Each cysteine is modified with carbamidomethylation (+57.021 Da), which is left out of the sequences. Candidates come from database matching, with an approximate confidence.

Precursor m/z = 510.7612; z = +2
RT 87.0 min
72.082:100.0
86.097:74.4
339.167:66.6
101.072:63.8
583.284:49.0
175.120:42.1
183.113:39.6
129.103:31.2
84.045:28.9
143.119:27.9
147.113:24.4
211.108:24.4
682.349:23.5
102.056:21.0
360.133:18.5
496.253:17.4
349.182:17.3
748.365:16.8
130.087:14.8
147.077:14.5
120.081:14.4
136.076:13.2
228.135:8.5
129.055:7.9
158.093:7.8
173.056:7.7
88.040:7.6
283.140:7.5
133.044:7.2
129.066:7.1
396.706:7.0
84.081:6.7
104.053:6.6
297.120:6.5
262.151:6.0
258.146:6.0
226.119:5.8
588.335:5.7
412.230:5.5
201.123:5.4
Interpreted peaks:
72.082	immonium V
84.045	a1
101.072	immonium Q
120.081	immonium F
158.093	y1-17
175.120	y1
183.113	a2
211.108	b2
228.135	int. VQ
262.151	y2
283.140	y5-18^2
339.167	b3
349.182	y3
396.706	y7-18^2
496.253	y4
583.284	y5
682.349	y6
Proposed sequence: (pyro)-QVQVSFSSR - 99%
Precursor mass error: +4.1 ppm
Explained intensity: 60%
Cleavages seen: 7 of 8
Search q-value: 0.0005
Neutral mass: 1019.508 Da

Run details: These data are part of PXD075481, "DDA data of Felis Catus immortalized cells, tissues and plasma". The sample derives from Felis catus. Sample details: material: brain tissue; health: healthy. Digestion enzyme: trypsin. Measured on Q Exactive HF (HCD).